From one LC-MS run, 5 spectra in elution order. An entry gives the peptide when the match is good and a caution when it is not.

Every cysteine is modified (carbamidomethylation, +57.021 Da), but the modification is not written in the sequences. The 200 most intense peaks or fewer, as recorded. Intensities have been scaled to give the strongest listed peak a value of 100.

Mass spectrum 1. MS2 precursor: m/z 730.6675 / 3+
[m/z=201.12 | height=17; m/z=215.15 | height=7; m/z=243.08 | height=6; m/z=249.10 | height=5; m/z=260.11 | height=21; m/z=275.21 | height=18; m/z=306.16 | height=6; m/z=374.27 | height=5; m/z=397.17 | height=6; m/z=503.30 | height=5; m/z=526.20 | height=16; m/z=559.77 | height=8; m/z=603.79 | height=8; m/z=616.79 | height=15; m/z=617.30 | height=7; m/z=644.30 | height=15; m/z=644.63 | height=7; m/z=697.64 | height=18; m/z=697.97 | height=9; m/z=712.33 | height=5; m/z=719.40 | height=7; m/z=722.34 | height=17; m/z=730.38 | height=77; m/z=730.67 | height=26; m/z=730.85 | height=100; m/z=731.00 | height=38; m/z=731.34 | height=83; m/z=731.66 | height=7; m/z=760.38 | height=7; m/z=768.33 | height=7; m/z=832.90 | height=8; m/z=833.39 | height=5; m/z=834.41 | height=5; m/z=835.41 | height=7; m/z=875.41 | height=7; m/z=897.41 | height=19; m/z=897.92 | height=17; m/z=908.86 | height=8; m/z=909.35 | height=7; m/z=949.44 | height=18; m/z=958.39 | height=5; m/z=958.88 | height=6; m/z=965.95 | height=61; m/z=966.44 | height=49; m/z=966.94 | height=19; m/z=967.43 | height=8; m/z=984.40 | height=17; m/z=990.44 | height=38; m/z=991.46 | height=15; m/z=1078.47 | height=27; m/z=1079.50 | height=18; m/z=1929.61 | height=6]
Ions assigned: y2 +KK at 275.21; y3 +V at 374.27; y6 +SEE at 719.40; y7 +D at 834.41; y8 +D at 949.44; y9 +E at 1078.47; y10^2+ +K at 603.79; y14^2+ at 832.90; y15^2+ +E at 897.41; y16^2+ +H at 965.95; y16^3+ at 644.30; y17^3+ +C at 697.64; b2 +VC at 260.11; b3 +H at 397.17; b4 +E at 526.20; b6 +LE at 768.33; b8 +SE at 984.40; b15^2+ at 908.86; b16^2+ +V at 958.39; precursor^3+ at 730.67; y16^3+ M+1 at 644.63; y17^3+ M+1 at 697.97; precursor^3+ M+1 at 731.00; precursor^3+ M+2 at 731.34; y15^2+ M+1 at 897.92; y16^2+ M+1 at 966.44; y16^2+ M+2 at 966.94
Rank 1: VCHELESEKEDDSEEVKK, 99%
Chemical formula: C89H144N24O38S
Precursor neutral mass: 2188.981 Da

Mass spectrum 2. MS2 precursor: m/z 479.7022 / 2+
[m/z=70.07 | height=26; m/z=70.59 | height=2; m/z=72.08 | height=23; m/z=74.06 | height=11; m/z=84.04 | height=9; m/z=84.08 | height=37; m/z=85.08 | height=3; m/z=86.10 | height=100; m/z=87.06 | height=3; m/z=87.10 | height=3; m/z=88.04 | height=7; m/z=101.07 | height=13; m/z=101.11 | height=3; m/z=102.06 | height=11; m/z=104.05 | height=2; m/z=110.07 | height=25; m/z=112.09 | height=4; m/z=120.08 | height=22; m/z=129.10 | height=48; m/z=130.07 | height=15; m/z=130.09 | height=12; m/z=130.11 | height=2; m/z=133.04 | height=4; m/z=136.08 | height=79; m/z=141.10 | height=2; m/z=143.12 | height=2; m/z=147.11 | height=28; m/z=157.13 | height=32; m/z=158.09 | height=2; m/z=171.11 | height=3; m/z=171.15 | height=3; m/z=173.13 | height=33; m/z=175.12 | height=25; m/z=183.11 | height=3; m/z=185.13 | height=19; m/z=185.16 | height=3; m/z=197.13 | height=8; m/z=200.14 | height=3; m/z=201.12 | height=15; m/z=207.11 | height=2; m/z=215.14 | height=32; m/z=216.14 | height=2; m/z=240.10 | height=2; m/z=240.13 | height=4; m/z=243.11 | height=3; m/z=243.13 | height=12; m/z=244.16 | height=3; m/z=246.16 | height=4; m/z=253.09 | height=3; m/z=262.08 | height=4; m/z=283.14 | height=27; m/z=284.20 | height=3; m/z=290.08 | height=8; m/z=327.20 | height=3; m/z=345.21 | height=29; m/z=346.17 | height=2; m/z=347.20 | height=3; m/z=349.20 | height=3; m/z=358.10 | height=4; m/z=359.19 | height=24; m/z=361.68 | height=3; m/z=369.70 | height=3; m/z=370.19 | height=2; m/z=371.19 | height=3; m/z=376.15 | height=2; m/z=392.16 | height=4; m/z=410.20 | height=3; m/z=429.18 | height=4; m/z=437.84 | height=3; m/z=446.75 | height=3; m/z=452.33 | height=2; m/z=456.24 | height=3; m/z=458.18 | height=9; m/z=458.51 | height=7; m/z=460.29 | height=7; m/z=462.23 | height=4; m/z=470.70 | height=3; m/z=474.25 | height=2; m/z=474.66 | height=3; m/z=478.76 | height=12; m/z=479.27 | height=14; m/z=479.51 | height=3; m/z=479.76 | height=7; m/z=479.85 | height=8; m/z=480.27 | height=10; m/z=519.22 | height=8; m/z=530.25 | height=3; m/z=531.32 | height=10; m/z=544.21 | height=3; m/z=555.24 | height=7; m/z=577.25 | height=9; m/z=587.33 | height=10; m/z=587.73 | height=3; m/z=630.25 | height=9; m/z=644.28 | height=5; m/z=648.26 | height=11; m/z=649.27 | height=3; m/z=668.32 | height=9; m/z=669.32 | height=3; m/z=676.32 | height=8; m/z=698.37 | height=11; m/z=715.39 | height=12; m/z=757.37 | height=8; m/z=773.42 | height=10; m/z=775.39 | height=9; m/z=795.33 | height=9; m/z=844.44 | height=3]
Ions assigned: y1 +K at 147.11; y3 +PD at 359.19; y4 +C at 519.22; y5 +E at 648.26; y6 +F at 795.33; y1-18 at 129.10; y1-17 at 130.09; y5-18 at 630.25; a2 at 283.14; imm(P) at 70.07; imm(E-18) at 84.04; imm(K-17) at 84.08; imm(D) at 88.04; imm(K) at 101.11; imm(E) at 102.06; imm(F) at 120.08; imm(C(cam)) at 133.04; imm(Y) at 136.08; imm(K-17) M+1 at 85.08; y1-18 M+1 at 130.11; y5 M+1 at 649.27
Rank 1: YFECPDK, 98%
Chemical formula: C43H59N9O14S
Precursor neutral mass: 957.390 Da
Another precursor seems to contribute: AIVVTDGER (2+, m/z 480.26): y1 at 175.12; b2 at 185.13; b3 at 284.20; y5 at 577.25; y6 at 676.32; y7 at 775.39

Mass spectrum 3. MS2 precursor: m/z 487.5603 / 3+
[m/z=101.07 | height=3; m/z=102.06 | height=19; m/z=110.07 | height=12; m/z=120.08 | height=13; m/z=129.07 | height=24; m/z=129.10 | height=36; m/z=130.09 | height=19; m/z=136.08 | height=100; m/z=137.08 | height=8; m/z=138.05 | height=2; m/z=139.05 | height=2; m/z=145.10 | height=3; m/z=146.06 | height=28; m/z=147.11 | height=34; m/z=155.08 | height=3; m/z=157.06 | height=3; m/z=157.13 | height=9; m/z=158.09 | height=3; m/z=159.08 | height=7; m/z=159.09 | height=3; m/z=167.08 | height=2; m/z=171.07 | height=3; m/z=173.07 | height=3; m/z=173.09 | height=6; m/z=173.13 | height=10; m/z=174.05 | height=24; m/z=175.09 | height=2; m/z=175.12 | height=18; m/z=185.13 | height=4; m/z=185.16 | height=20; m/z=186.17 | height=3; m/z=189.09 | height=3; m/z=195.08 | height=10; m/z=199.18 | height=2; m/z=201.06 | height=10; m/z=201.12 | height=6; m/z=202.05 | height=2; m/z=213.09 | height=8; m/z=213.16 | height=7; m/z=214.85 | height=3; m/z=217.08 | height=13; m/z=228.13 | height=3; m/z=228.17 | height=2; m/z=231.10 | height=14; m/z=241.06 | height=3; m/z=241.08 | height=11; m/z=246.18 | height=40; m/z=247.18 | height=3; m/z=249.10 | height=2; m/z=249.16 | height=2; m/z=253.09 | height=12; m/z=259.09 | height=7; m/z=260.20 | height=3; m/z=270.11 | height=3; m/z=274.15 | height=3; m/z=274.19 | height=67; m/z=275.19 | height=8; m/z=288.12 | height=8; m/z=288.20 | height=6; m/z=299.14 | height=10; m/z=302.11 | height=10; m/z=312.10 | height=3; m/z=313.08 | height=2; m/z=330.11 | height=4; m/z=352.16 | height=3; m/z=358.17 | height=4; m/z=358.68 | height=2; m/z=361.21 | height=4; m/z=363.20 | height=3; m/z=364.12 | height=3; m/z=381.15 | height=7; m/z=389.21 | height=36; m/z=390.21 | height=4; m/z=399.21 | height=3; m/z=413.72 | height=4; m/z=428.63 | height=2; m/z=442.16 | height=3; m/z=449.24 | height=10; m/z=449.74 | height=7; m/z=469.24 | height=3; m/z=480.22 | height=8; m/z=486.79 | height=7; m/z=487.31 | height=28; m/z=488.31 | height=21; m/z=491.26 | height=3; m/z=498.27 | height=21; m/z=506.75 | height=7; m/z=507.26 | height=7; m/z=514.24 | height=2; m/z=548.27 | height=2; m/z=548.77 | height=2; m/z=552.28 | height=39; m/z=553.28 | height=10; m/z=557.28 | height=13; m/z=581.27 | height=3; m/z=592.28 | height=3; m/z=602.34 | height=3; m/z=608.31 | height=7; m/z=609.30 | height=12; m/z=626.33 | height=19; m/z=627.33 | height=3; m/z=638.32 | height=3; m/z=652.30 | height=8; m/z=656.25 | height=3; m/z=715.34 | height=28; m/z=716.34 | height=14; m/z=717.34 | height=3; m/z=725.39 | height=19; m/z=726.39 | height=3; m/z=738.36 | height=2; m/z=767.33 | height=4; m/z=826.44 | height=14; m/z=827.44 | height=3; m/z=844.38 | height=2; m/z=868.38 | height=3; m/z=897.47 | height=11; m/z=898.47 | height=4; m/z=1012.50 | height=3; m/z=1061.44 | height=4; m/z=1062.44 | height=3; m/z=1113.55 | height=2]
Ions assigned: y1 +R at 175.12; y4 +VNC at 548.27; b9 at 1012.50; b9^2+ at 506.75; b3-18 at 299.14; imm(H) at 110.07; imm(F) at 120.08; b9^2+ M+1 at 507.26
Rank 1: TNTPTHFNVNCR, 75%
Precursor neutral mass: 1459.659 Da

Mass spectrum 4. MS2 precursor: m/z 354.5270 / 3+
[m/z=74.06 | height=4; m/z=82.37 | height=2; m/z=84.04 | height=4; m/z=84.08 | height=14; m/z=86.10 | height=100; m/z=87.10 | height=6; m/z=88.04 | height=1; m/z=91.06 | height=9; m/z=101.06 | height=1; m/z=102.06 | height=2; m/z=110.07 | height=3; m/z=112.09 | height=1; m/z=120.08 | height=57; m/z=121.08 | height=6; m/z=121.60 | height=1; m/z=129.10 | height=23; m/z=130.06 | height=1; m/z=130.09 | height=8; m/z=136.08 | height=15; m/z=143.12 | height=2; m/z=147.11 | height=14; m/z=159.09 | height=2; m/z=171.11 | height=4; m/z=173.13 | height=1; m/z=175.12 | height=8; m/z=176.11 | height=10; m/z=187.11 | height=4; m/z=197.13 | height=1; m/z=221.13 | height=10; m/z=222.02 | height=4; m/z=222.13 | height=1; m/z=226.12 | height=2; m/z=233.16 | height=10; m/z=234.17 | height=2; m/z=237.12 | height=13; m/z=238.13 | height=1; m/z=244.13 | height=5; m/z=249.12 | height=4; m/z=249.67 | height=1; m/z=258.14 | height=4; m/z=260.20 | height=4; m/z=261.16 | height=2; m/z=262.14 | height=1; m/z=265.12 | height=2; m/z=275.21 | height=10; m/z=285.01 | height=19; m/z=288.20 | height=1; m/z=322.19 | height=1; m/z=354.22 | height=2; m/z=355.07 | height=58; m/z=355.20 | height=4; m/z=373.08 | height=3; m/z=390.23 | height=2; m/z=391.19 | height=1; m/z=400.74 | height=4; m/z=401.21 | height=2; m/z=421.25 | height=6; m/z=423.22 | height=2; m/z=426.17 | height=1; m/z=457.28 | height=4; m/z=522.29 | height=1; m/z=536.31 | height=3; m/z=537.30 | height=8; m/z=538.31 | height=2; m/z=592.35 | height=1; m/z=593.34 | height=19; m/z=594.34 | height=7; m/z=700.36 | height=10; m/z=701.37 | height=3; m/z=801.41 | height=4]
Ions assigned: y1 +K at 147.11; y1^2+ at 74.06; y2 +K at 275.21; y3 +D at 390.23; y4 +F at 537.30; y5 +Y at 700.36; y6 +T at 801.41; y6^2+ at 401.21; b2 +LF at 261.16; y1-18 at 129.10; y1-17 at 130.09; y3-17^2+ at 187.11; a2 at 233.16; int FT-28 at 221.13; int TY-28 at 237.12; int DK at 244.13; int FT at 249.12; int TY at 265.12; int FDK at 391.19; imm(K-17) at 84.08; imm(L/I) at 86.10; imm(D) at 88.04; imm(F) at 120.08; imm(Y) at 136.08; imm(L/I) M+1 at 87.10; imm(F) M+1 at 121.08; int FT-28 M+1 at 222.13; a2 M+1 at 234.17; int TY-28 M+1 at 238.13; y4 M+1 at 538.31; y5 M+1 at 701.37
Rank 1: LFTYFDKK, 99%
Chemical formula: C53H76N10O13
Precursor neutral mass: 1060.559 Da

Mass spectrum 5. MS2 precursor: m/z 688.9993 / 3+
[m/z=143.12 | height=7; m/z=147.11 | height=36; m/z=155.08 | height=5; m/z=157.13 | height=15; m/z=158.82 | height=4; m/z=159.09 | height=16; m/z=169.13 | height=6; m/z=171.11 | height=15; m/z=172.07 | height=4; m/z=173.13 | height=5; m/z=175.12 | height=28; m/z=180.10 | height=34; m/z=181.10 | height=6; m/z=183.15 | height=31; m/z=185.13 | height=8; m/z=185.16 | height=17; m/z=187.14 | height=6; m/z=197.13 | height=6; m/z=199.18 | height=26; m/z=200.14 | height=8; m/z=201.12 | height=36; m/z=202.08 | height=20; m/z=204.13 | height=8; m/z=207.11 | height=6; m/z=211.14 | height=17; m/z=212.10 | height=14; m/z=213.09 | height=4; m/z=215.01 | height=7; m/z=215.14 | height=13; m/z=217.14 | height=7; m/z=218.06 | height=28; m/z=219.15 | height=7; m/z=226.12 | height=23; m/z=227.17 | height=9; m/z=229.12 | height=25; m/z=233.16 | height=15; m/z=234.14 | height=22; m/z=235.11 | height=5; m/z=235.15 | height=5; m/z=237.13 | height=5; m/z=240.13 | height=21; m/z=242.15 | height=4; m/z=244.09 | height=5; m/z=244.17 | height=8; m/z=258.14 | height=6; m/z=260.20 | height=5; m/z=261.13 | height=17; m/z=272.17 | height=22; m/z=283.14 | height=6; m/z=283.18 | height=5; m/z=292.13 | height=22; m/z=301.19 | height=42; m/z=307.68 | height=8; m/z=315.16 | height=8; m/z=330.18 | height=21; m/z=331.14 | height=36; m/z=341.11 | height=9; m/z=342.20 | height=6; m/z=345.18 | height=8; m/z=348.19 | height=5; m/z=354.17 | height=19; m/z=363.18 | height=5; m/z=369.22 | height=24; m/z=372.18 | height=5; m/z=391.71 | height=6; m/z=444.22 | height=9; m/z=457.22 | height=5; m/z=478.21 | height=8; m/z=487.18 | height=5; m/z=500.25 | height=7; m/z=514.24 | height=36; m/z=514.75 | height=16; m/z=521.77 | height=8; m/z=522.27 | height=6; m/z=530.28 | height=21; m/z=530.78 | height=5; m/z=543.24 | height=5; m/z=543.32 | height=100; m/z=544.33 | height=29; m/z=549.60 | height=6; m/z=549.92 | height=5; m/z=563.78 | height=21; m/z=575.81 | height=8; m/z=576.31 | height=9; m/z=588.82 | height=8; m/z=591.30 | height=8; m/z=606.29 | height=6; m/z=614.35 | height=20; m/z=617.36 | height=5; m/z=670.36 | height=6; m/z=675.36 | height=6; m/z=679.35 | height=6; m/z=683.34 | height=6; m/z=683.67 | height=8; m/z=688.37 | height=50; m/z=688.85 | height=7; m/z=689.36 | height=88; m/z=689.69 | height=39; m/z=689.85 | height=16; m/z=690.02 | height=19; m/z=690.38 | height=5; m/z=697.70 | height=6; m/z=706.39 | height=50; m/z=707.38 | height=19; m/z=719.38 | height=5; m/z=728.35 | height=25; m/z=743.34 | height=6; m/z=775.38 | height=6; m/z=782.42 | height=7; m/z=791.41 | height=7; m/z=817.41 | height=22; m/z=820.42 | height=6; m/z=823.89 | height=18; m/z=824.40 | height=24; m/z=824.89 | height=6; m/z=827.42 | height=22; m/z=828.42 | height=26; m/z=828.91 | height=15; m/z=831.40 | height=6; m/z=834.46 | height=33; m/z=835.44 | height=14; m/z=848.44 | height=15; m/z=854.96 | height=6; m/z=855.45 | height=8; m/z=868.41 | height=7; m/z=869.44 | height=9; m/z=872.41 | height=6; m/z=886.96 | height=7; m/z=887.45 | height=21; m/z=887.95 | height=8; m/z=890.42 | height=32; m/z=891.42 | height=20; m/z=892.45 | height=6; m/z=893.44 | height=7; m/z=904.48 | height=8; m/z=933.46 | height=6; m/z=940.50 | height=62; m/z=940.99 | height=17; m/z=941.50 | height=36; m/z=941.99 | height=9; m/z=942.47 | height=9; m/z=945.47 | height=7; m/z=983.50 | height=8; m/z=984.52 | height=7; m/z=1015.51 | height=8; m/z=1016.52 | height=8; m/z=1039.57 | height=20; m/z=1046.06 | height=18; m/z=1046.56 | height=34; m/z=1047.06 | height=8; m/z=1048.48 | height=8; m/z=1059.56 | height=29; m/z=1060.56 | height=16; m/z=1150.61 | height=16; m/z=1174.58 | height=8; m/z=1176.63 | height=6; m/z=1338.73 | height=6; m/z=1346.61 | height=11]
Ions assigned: y1 +R at 175.12; y5 at 543.32; y5^2+ at 272.17; y6 +Y at 706.39; y9 +PQQ at 1059.56; y9^2+ at 530.28; y10 +D at 1174.58; b2 +GC at 218.06; b3 +L at 331.14; b4 +I at 444.22; y7-17 at 817.41; y8-17 at 945.47; y9-17^2+ at 521.77; int PQQ at 354.17; y9-17^2+ M+1 at 522.27; y9^2+ M+1 at 530.78; y5 M+1 at 544.33; y9 M+1 at 1060.56
Rank 1: GCLIENGFDPQQYPTGLR, 99%
Chemical formula: C90H137N25O29S
Precursor neutral mass: 2063.976 Da

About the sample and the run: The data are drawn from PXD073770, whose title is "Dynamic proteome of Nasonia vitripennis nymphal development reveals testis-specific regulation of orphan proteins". Sample source (organism): Nasonia vitripennis. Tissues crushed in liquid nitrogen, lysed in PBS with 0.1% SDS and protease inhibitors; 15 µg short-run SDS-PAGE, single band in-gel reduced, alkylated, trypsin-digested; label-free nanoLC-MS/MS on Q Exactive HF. Proteolysis: trypsin. Mass spectrometer: Q Exactive HF.